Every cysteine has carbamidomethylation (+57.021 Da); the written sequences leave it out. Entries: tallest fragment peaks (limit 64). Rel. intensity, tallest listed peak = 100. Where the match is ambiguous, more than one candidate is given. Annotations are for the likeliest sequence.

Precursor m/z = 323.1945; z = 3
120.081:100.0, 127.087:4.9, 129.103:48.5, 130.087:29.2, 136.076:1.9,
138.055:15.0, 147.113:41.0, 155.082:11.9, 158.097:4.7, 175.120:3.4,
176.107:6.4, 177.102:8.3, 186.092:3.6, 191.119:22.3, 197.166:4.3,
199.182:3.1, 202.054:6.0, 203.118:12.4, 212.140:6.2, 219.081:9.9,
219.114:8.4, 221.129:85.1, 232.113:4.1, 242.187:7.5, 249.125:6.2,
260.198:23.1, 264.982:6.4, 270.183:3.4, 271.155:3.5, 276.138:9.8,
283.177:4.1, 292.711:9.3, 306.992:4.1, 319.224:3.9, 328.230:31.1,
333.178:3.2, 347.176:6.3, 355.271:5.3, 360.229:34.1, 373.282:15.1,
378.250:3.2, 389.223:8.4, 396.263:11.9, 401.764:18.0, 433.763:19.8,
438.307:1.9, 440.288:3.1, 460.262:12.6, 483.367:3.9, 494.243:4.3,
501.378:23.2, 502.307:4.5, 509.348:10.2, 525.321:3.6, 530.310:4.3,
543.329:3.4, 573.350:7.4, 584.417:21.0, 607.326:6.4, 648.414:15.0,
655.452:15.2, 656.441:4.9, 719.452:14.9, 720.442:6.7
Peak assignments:
120.08	imm(F)
129.10	y1-H2O
130.09	y1-NH3
147.11	y1
191.12	int(FA-CO)
219.08	int(AM[Oxidation])
219.11	int(FA)
221.13	a2
242.19	y2-H2O
249.13	b2
260.20	y2
276.14	int(M[Oxidation]K)
328.23	y6-CH4SO++
347.18	int(AM[Oxidation]K)
355.27	y3-H2O
360.23	y6++
373.28	y3
389.22	int(M[Oxidation]KI)
401.76	y7-CH4SO++
433.76	y7++
460.26	int(AM[Oxidation]KI)
483.37	y4-H2O
494.24	int(FAM[Oxidation]K)
501.38	y4
502.31	int(M[Oxidation]KIL)
584.42	y5-CH4SO
648.41	y5
655.45	y6-CH4SO
719.45	y6
Top candidate: TFAM[Oxidation]KILK [very strong, 99%]
Elemental formula: C45H78N10O11S | Error: +4.6 ppm | Source protein: cGMP-dependent protein kinase 1 (PRKG1, Q13976) | Species: Homo sapiens | Neutral mass: 966.562 Da | Residues whose order the peaks leave open: none

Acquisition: Species: Homo sapiens. Digestion enzyme: trypsin. The technique used to fragment the peptides was HCD.